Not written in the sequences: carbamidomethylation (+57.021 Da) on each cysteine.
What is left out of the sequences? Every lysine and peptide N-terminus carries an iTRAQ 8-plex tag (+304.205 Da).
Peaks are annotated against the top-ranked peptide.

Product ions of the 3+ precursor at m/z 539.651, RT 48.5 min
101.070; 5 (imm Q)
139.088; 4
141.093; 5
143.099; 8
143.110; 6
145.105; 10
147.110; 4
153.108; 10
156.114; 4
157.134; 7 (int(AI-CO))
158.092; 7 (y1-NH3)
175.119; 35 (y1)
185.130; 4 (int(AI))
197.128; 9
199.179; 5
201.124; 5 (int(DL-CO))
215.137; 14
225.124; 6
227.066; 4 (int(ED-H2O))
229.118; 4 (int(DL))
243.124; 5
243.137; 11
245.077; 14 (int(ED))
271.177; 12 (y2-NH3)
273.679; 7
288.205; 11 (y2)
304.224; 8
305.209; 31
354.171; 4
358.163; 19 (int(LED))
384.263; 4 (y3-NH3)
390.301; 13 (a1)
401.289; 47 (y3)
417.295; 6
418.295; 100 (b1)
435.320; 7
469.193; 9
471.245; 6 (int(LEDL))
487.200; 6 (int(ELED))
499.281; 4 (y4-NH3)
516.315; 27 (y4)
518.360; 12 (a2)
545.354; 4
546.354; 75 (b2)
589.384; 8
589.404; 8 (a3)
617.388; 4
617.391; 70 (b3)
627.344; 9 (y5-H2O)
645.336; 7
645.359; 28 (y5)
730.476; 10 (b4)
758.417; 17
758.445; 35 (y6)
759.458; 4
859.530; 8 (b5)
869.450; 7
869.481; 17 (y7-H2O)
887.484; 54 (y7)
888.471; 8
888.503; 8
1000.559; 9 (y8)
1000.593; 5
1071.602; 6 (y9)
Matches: {"IQAIELEDLLR": 0.99}
PTMs: only the fixed ones
Molecular formula: C65[13C]7H125N18[15N]O22
Explained intensity: 74%
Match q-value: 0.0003
Species: Felis catus
Measured neutral mass: 1615.931 Da
Order not fixed by the main ion series: none

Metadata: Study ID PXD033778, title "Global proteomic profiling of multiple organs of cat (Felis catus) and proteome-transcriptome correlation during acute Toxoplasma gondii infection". Organism(s): Felis catus. Conditions of this sample: time: 7 days post-infection. Enzymatic digestion was performed using trypsin. The peptides were measured on TripleTOF 5600.